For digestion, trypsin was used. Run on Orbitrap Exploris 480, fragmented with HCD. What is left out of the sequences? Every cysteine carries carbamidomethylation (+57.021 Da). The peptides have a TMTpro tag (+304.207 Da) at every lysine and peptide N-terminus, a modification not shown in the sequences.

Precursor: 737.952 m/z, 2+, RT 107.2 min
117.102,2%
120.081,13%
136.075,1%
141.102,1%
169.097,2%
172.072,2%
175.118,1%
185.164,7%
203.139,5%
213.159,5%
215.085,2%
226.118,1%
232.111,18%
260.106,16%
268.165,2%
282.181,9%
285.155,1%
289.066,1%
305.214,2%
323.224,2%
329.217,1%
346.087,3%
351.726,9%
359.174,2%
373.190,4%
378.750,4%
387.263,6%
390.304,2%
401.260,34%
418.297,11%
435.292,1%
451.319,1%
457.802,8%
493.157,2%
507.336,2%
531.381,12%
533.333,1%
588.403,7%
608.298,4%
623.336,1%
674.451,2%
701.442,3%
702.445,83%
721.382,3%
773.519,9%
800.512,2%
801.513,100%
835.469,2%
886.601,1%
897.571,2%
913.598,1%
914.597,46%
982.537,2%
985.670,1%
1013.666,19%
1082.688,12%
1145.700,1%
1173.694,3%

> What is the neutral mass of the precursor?
Applying (m/z − 1.00728) × 2 yields 1473.889 Da.

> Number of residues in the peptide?
Length: 11 residues.

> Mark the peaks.
801.513 = b5 | 702.445 = b4 | 914.597 = b6 | 1013.666 = b7 | 232.111 = int. VC-CO | 260.106 = int. VC | 531.381 = b2 | 418.297 = b1 | 773.519 = a5 | 588.403 = b3 | 185.164 = int. VL-CO | 203.139 = y2 | 213.159 = int. VL | 373.190 = int. LVC | 1173.694 = b8 | 172.072 = int. GN | 305.214 = tag ion | 390.304 = a1 | 674.451 = a4 | 359.174 = int. VCV | 897.571 = b6-NH3 | 886.601 = a6 | 1145.700 = a8 | 985.670 = a7 | 285.155 = int. LGN

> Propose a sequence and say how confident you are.
* LLGNVLVCVLA (confidence 99%)

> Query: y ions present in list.
y2.

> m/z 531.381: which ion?
mz=531.381; ion=b2; description=the first 2 residues (LL), charge 1+

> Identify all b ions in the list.
b1, b2, b3, b4, b5, b6, b7 and b8.

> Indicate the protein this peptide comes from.
Hemoglobin subunit delta (HBD, P02042), residues 106 to 116 (not unique: other genes encoding it, 1).